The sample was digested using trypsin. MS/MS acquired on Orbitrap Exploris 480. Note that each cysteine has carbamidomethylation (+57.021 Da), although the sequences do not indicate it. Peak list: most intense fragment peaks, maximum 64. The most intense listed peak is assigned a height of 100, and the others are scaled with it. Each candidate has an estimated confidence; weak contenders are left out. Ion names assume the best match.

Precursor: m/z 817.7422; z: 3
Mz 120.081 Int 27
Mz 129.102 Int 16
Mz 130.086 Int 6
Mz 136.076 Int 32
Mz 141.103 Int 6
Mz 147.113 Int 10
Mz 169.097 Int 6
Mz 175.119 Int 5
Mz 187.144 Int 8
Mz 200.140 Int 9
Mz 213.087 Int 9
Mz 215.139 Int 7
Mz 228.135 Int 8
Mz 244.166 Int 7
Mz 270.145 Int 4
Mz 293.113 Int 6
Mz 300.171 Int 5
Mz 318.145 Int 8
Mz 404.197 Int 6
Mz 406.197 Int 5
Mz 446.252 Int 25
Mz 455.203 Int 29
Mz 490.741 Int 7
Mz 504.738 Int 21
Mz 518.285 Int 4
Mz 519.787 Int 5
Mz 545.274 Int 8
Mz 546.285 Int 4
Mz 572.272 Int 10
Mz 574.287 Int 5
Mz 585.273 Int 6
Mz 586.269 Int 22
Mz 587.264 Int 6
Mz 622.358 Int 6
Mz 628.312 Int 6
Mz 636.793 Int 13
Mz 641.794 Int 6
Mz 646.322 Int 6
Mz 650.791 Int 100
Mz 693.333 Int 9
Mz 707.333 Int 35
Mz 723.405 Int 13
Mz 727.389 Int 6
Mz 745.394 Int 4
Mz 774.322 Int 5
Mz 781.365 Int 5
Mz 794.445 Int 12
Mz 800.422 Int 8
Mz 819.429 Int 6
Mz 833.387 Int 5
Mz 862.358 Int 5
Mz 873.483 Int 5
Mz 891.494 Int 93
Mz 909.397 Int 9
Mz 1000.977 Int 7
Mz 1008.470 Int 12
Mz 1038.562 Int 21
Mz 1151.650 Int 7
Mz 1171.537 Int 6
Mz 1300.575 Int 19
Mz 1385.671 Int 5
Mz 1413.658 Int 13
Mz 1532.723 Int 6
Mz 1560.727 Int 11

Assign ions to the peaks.
immonium F 120.08
y1-H2O 129.10
y1-NH3 130.09
immonium Y 136.08
PA-CO internal 141.10
y1 147.11
PA internal 169.10
PAT internal 270.15
YE internal 293.11
YEL internal 406.20
y8^2+ 446.25
b9^2+ 455.20
b10^2+ 504.74
y9^2+ 519.79
PATFQ internal 545.27
b11^2+ 586.27
y5 622.36
PATFQT internal 646.32
b12^2+ 650.79
b13^2+ 707.33
y6 723.41
y7 794.45
y8-H2O 873.48
y8 891.49
b9 909.40
b10 1008.47
y9 1038.56
y10 1151.65
b11 1171.54
b12 1300.58
a13 1385.67
b13 1413.66
a14 1532.72
b14 1560.73

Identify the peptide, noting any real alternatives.
1. MGGGPHRTDVYELFPATFQTVK: almost certain

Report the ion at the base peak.
m/z 650.791, ion b12^2+, the first 12 residues (MGGGPHRTDVYE), charge 2+.

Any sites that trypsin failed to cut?
n = 1; after R7.

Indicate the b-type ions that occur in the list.
b9, b10, b11, b12, b13 and b14.

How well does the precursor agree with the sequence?
Theoretical m/z = 817.7424, thus error = -0.2 ppm.